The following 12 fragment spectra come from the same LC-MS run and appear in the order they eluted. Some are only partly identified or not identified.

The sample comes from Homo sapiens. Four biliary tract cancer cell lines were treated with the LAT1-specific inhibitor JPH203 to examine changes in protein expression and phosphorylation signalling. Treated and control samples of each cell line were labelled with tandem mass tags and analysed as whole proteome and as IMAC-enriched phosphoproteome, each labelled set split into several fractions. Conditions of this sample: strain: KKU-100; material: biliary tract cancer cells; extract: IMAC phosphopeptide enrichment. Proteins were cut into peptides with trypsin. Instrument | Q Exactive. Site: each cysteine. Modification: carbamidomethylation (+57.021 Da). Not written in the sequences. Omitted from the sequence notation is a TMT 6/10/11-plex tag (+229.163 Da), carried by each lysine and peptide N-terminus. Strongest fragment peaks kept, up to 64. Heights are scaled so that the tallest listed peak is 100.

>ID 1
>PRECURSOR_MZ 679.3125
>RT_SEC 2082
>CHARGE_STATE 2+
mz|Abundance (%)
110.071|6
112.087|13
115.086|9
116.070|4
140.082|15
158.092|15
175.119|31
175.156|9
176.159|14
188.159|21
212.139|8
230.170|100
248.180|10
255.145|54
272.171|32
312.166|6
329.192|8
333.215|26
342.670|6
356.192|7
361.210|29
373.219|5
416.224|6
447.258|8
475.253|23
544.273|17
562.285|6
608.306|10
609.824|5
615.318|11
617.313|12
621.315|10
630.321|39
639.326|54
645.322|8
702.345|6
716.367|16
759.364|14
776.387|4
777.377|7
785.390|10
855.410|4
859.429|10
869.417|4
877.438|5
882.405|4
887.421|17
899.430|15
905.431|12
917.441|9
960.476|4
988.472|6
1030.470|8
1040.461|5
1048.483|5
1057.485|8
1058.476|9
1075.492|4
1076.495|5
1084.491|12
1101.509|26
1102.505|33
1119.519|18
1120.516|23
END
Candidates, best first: {"MNS(+79.97)TGGQTPR": "85%", "MNST(+79.97)GGQTPR": "10%"}
Same sequence; the site is what is uncertain.
Formula: C48[13C]4H90N16[15N]O21PS
Precursor error: +3.3 ppm
Matched intensity: 54%
Protein: Protein IWS1 homolog (IWS1, Q96ST2)
Labelled peaks, assuming the first: 230.170 [tag ion]; 255.145 [y2-NH3]; 630.321 [p-H3PO4++]; 272.171 [y2]; 175.119 [y1]; 361.210 [b1]; 333.215 [a1]; 475.253 [b2]; 544.273 [b3-H3PO4]; 887.421 [b7-H3PO4]; 716.367 [y7]; 158.092 [y1-NH3]; 899.430 [y9-H3PO4]; 759.364 [b6-H3PO4]; 112.087 [imm. R-NH3]; 615.318 [y6]; 785.390 [y8-H3PO4]; 645.322 [b4-H3PO4]; 447.258 [a2]; 356.192 [y3-NH3]; 702.345 [b5-H3PO4]; 988.472 [b8-H3PO4]; 373.219 [y3]

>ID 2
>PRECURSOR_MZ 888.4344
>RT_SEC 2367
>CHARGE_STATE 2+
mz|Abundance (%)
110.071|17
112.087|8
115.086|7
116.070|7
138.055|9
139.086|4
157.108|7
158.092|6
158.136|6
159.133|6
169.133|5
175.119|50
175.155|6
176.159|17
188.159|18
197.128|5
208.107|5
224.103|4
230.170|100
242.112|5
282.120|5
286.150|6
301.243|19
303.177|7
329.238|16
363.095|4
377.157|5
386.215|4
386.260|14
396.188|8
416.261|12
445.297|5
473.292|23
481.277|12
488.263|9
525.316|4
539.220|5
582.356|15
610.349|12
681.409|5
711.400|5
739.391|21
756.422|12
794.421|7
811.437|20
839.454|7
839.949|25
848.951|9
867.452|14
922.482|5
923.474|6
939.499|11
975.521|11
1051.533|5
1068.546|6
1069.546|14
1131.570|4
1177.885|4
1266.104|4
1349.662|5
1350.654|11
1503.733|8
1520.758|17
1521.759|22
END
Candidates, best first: {"VGSHEQPSGAT(+79.97)LQR": "75%", "VGSHEQPS(+79.97)GATLQR": "25%"}
Same sequence; the site is what is uncertain.
Protein: Protein MTSS 2 (MTSS2, Q765P7)
Labelled peaks, assuming the first: 230.170 [tag ion]; 175.119 [y1]; 473.292 [b3]; 739.391 [b5]; 811.437 [y8-H3PO4]; 301.243 [a1]; 110.071 [imm. H]; 329.238 [b1]; 582.356 [a4]; 867.452 [b6]; 386.260 [b2]; 416.261 [y3]; 610.349 [b4]; 939.499 [y9-H3PO4]; 112.087 [imm. R-NH3]; 303.177 [y2]; 157.108 [y1-H2O]; 839.454 [a6]; 286.150 [y2-NH3]; 1068.546 [y10-H3PO4]; 158.092 [y1-NH3]; 1349.662 [y13-H3PO4]; 445.297 [a3]; 711.400 [a5]; 282.120 [internal GSH]; 242.112 [internal PSG]; 1051.533 [b8]; 224.103 [internal PSG-H2O]

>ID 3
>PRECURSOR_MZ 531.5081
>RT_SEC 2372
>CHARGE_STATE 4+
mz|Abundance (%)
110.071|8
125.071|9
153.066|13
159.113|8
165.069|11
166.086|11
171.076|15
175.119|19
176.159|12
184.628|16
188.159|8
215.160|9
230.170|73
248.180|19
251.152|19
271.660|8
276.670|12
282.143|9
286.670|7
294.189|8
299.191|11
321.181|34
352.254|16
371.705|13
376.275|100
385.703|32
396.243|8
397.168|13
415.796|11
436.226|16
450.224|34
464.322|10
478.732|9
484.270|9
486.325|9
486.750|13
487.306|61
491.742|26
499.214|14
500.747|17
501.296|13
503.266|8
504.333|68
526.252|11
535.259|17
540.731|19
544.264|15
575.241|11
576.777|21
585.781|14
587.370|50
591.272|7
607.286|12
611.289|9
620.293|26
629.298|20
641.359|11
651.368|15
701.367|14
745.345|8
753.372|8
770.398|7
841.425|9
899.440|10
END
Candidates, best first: {"RDAS(+79.97)EETSTSVM(+15.99)QK": "99%"}
Formula: C77[13C]8H146N21[15N]2O35PS
Precursor error: +0.7 ppm
Matched intensity: 54%
Protein: Nonsense-mediated mRNA decay factor SMG9 (SMG9, Q9H0W8)
Labelled peaks: 376.275 [y1]; 230.170 [tag ion]; 504.333 [y2]; 487.306 [y2-NH3]; 587.370 [y3-CH4SO]; 450.224 [b6-H3PO4++]; 321.181 [b4-H3PO4++]; 385.703 [b5-H3PO4++]; 540.731 [b7-H2O++]; 251.152 [b2++]; 500.747 [b7-H3PO4++]; 651.368 [y3]; 544.264 [b8-H3PO4++]; 499.214 [b6++]; 501.296 [b2]; 641.359 [b4-H3PO4]; 899.440 [b6-H3PO4]; 484.270 [b2-NH3]; 486.325 [y2-H2O]; 770.398 [b5-H3PO4]; 286.670 [b3++]

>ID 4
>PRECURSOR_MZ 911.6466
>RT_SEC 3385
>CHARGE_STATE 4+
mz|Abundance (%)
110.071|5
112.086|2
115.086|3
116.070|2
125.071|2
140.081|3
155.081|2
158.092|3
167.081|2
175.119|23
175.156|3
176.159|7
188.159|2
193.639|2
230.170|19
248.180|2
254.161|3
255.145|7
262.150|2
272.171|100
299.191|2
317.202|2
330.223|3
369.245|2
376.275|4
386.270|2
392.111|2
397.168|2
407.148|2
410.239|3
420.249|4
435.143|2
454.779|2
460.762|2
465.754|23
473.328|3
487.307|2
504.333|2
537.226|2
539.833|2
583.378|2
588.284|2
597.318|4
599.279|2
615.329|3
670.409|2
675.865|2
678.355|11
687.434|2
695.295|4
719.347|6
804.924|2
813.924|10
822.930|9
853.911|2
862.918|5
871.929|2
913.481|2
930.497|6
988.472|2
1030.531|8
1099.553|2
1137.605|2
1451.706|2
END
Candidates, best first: {"RLTSCT(+79.97)PGLEDEKEAS(+79.97)ENETDM(+15.99)EDPR": "30%", "RLTSCT(+79.97)PGLEDEKEASENET(+79.97)DM(+15.99)EDPR": "25%"}
Same sequence; the site is what is uncertain.
Labelled peaks, assuming the first: 272.171 [y2]; 175.119 [y1]; 465.754 [b6-H3PO4++]; 230.170 [tag ion]; 255.145 [y2-NH3]; 930.497 [b6-H3PO4]; 158.092 [y1-NH3]; 254.161 [y2-H2O]; 386.270 [b1]; 487.307 [internal EK]; 687.434 [b4]; 155.081 [internal PG]; 599.279 [y5-CH4SO]; 670.409 [b4-NH3]; 392.111 [internal DM(+15.99)E]; 112.086 [imm. R-NH3]; 583.378 [b3-NH3]; 193.639 [b1++]

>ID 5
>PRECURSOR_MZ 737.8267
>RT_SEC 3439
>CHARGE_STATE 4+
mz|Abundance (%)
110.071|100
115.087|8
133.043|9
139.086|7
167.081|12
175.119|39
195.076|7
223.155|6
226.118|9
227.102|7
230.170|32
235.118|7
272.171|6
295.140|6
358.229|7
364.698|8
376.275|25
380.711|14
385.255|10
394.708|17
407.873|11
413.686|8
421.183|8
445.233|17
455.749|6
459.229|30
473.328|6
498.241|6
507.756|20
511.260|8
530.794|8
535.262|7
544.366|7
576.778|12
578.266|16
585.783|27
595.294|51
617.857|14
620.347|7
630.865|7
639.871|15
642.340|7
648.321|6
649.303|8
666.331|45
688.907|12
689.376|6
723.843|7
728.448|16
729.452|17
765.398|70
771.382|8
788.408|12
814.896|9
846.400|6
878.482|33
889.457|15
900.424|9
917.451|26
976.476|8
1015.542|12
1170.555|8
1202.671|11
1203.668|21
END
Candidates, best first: {"RGESEEPSS(+79.97)PQS(+79.97)LCHLVAPGHER": "85%", "RGESEEPS(+79.97)SPQS(+79.97)LCHLVAPGHER": "10%"}
Same sequence; the site is what is uncertain.
Formula: C113[13C]4H189N36[15N]O46P2S
Precursor error: -3.8 ppm
Matched intensity: 63%
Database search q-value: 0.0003
Protein: Nesprin-2 (SYNE2, Q8WXH0)
Labelled peaks, assuming the first: 110.071 [imm. H]; 765.398 [y7]; 595.294 [y5]; 666.331 [y6]; 175.119 [y1]; 878.482 [y8]; 230.170 [tag ion]; 459.229 [b6++]; 585.783 [b9-H3PO4++]; 917.451 [b6]; 507.756 [b7++]; 394.708 [b5++]; 578.266 [y5-NH3]; 889.457 [a6]; 788.408 [b5]; 1015.542 [y9]; 226.118 [internal PQ]; 900.424 [b6-NH3]; 133.043 [imm. C(cam)]; 421.183 [internal PGHE]; 649.303 [y6-NH3]; 771.382 [b5-NH3]; 1170.555 [b9-H3PO4]; 227.102 [internal EP]; 642.340 [b4-NH3]; 498.241 [y4]; 648.321 [y6-H2O]

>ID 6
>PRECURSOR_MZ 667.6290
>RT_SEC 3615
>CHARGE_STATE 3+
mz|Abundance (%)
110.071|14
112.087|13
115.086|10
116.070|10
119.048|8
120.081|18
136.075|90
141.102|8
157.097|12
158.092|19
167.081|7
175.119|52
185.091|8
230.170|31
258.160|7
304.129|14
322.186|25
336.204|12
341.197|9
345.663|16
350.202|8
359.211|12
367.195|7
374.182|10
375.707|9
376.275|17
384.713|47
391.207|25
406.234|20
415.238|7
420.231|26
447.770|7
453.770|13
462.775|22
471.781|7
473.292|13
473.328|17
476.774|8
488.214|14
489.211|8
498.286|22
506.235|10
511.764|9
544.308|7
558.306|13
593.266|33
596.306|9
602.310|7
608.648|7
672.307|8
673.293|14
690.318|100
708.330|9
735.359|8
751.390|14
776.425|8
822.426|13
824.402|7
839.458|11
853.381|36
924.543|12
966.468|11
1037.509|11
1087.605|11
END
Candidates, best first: {"ERPSS(+79.97)AIYPSDS(+79.97)FR": "75%", "ERPS(+79.97)SAIYPSDS(+79.97)FR": "25%"}
Same sequence; the site is what is uncertain.
Protein: Rho guanine nucleotide exchange factor 2 (ARHGEF2, Q92974)
Labelled peaks, assuming the first: 690.318 [y6-H3PO4]; 136.075 [imm. Y]; 175.119 [y1]; 384.713 [b5-H3PO4++]; 853.381 [y7-H3PO4]; 593.266 [y5-H3PO4]; 230.170 [tag ion]; 420.231 [b6-H3PO4++]; 322.186 [y2]; 391.207 [y3-H3PO4]; 498.286 [b2-NH3]; 158.092 [y1-NH3]; 120.081 [imm. F]; 345.663 [y6-H3PO4++]; 558.306 [b8-H3PO4++]; 112.087 [imm. R-NH3]; 157.097 [internal PS-CO]; 359.211 [b1]; 839.458 [b6-H3PO4]; 1037.509 [y9-H3PO4]; 966.468 [y8-H3PO4]; 506.235 [y4-H3PO4]; 341.197 [b4-H2O++]; 350.202 [b4++]; 476.774 [b7-H3PO4++]; 185.091 [internal PS]; 167.081 [internal PS-H2O]; 258.160 [b2++]

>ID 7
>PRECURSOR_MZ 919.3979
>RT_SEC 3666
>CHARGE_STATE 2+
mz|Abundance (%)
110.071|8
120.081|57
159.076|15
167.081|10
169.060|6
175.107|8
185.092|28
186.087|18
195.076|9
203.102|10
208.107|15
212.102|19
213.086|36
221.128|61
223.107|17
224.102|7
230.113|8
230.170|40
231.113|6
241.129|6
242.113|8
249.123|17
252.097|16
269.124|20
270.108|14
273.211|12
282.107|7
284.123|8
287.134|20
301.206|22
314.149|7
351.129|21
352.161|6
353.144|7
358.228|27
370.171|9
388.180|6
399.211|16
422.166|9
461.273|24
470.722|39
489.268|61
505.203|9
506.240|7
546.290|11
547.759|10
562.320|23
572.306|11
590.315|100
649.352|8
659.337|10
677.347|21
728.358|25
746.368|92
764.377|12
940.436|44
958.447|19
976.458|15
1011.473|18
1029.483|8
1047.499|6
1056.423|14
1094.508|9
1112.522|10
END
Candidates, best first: {"AGMTSSPDAT(+79.97)TGQTFG": "60%", "AGMTSSPDATT(+79.97)GQTFG": "20%", "AGMTSS(+79.97)PDATTGQTFG": "15%"}
Same sequence; the site is what is uncertain.
Protein: Zinc finger protein 148 (ZNF148, Q9UQR1)
Labelled peaks, assuming the first: 590.315 [b4]; 746.368 [b6-H2O]; 489.268 [b3]; 221.128 [internal TF-CO]; 120.081 [imm. F]; 230.170 [tag ion]; 213.086 [internal PD]; 185.092 [internal SP]; 358.228 [b2]; 461.273 [a3]; 562.320 [a4]; 301.206 [b1]; 677.347 [b5]; 287.134 [internal TGQ]; 269.124 [internal TGQ-H2O]; 212.102 [internal QT-H2O]; 958.447 [b8-H2O]; 186.087 [internal GQ]; 249.123 [internal TF]; 223.107 [y2]; 976.458 [b8]; 159.076 [internal TG]; 273.211 [a1]; 764.377 [b6]; 572.306 [b4-H2O]; 659.337 [b5-H2O]; 167.081 [internal SP-H2O]; 284.123 [internal PDA]; 1029.483 [b9-H2O]; 230.113 [internal QT]; 649.352 [a5]; 1047.499 [b9]; 388.180 [internal TGQT]; 231.113 [internal TF-H2O]

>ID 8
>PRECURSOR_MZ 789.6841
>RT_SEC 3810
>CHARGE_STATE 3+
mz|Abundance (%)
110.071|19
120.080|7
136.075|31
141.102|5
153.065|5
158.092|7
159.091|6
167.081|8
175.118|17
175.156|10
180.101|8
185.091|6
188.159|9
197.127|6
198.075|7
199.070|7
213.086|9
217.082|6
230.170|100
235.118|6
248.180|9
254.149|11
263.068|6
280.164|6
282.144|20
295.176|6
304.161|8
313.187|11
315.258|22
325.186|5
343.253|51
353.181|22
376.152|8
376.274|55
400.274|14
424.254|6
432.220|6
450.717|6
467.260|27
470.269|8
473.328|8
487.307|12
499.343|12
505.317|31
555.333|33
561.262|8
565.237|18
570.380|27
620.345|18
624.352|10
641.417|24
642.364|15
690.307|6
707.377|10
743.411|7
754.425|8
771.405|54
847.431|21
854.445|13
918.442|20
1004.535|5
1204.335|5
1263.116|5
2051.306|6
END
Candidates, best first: {"IPDSEM(+15.99)LM(+15.99)DEGT(+79.97)SDEK": "90%", "IPDSEM(+15.99)LM(+15.99)DEGTS(+79.97)DEK": "5%"}
Same sequence; the site is what is uncertain.
Formula: C88[13C]8H158N19[15N]2O41PS2
Precursor error: -0.3 ppm
Matched intensity: 50%
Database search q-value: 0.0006
Protein: Soluble lamin-associated protein of 75 kDa (FAM169A, Q9Y6X4)
Labelled peaks, assuming the first: 230.170 [tag ion]; 376.274 [y1]; 771.405 [b5]; 343.253 [b1]; 555.333 [b3]; 505.317 [y2]; 315.258 [a1]; 847.431 [y6-H3PO4]; 918.442 [b6]; 620.345 [y3]; 642.364 [b4]; 854.445 [b6-CH4SO]; 487.307 [y2-H2O]; 624.352 [b4-H2O]; 707.377 [y4]; 376.152 [internal LM(+15.99)D]; 743.411 [a5]

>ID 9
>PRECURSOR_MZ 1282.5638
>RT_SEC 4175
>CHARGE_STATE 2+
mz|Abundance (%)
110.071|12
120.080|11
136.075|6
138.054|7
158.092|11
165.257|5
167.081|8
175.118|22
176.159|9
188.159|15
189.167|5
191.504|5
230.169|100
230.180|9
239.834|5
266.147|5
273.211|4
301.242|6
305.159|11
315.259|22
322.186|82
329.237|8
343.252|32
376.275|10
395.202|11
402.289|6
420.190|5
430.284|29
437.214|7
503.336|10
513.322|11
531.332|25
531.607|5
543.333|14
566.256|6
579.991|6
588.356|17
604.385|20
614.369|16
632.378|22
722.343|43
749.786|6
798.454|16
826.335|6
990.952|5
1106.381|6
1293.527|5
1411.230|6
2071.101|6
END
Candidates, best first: {"LSTTPS(+79.97)PTS(+79.97)SLHEDGVEDFR": "30%", "LSTTPS(+79.97)PTSS(+79.97)LHEDGVEDFR": "30%", "LSTTPS(+79.97)PT(+79.97)SSLHEDGVEDFR": "20%"}
Same sequence; the site is what is uncertain.
Protein: TOX high mobility group box family member 4 (TOX4, O94842)
Labelled peaks, assuming the first: 230.169 [tag ion]; 322.186 [y2]; 722.343 [y6]; 343.252 [b1]; 430.284 [b2]; 531.332 [b3]; 315.259 [a1]; 632.378 [b4]; 175.118 [y1]; 604.385 [a4]; 798.454 [b6-H3PO4]; 614.369 [b4-H2O]; 110.071 [imm. H]; 158.092 [y1-NH3]; 513.322 [b3-H2O]; 305.159 [y2-NH3]; 120.080 [imm. F]; 503.336 [a3]; 437.214 [y3]; 566.256 [y4]; 402.289 [a2]; 826.335 [y14-NH3++]; 420.190 [y3-NH3]

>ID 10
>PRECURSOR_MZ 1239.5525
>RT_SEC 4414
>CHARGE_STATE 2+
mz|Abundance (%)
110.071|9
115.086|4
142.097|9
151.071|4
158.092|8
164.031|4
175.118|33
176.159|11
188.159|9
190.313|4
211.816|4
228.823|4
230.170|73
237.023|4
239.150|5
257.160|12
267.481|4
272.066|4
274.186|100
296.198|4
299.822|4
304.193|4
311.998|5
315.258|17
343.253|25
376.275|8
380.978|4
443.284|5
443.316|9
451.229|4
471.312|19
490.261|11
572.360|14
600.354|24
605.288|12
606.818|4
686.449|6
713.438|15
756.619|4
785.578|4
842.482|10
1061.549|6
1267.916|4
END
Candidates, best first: {"LQELESCS(+79.97)GLGSTSDDTDVR": "20%", "LQELES(+79.97)CSGLGSTSDDTDVR": "20%", "LQELESCSGLGS(+79.97)TSDDTDVR": "20%", "LQELESCSGLGSTS(+79.97)DDTDVR": "15%"}
Same sequence; the site is what is uncertain.
Labelled peaks, assuming the first: 274.186 [y2]; 230.170 [tag ion]; 175.118 [y1]; 343.253 [b1]; 600.354 [b3]; 471.312 [b2]; 315.258 [a1]; 713.438 [b4]; 572.360 [a3]; 605.288 [y5]; 257.160 [y2-NH3]; 490.261 [y4]; 842.482 [b5]; 443.316 [a2]; 158.092 [y1-NH3]

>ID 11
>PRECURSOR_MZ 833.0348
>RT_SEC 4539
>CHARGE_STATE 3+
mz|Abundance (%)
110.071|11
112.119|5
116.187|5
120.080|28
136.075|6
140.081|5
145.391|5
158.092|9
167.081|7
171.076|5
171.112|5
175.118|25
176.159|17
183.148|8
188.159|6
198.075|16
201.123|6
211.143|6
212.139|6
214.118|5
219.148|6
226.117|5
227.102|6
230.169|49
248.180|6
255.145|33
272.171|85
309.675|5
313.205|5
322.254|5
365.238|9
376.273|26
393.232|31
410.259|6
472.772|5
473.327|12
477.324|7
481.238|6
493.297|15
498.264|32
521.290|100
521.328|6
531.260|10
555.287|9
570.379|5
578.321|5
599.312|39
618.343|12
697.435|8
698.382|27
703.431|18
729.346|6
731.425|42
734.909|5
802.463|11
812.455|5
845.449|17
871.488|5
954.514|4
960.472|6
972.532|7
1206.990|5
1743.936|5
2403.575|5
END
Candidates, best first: {"YQPLAS(+79.97)TAS(+79.97)DNDFVTPEPR": "70%", "YQPLAST(+79.97)AS(+79.97)DNDFVTPEPR": "20%"}
Same sequence; the site is what is uncertain.
Protein: Condensin complex subunit 1 (NCAPD2, Q15021)
Labelled peaks, assuming the first: 521.290 [b2]; 272.171 [y2]; 230.169 [tag ion]; 731.425 [b4]; 599.312 [y5]; 255.145 [y2-NH3]; 498.264 [y4]; 393.232 [b1]; 120.080 [imm. F]; 698.382 [y6]; 175.118 [y1]; 703.431 [a4]; 845.449 [y7]; 493.297 [a2]; 618.343 [b3]; 802.463 [b5]; 158.092 [y1-NH3]; 365.238 [a1]; 183.148 [internal PL-CO]; 972.532 [b7-H3PO4]; 960.472 [y8]; 136.075 [imm. Y]; 481.238 [y4-NH3]; 227.102 [internal PE]; 211.143 [internal PL]; 201.123 [internal VT]; 226.117 [internal QP]; 871.488 [b6-H3PO4]

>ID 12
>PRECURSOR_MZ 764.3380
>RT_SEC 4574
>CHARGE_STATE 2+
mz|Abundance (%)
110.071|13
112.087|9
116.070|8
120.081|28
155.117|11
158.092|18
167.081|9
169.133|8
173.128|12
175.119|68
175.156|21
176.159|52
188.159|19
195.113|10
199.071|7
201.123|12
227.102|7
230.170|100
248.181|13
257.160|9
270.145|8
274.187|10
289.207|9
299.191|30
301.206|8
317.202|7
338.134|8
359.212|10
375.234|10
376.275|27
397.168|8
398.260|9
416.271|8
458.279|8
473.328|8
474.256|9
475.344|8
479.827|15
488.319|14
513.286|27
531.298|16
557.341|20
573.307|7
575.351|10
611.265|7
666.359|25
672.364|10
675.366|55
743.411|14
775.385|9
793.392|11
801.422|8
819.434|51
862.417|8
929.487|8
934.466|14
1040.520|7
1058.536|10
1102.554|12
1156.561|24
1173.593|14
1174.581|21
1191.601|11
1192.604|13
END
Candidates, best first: {"S(+79.97)VDFDS(+79.97)LTVR": "95%"}
Formula: C57[13C]4H101N14[15N]O26P2
Precursor error: -0.5 ppm
Matched intensity: 40%
Protein: CD2-associated protein (CD2AP, Q9Y5K6)
Labelled peaks: 230.170 [tag ion]; 175.119 [y1]; 819.434 [y7-H3PO4]; 120.081 [imm. F]; 513.286 [b3-H3PO4]; 557.341 [y5-H3PO4]; 158.092 [y1-NH3]; 934.466 [y8-H3PO4]; 488.319 [y4]; 375.234 [y3]; 274.187 [y2]; 672.364 [y6-H3PO4]; 112.087 [imm. R-NH3]; 775.385 [b5-H3PO4]; 257.160 [y2-NH3]; 398.260 [b2-H3PO4]; 397.168 [b1]; 611.265 [b3]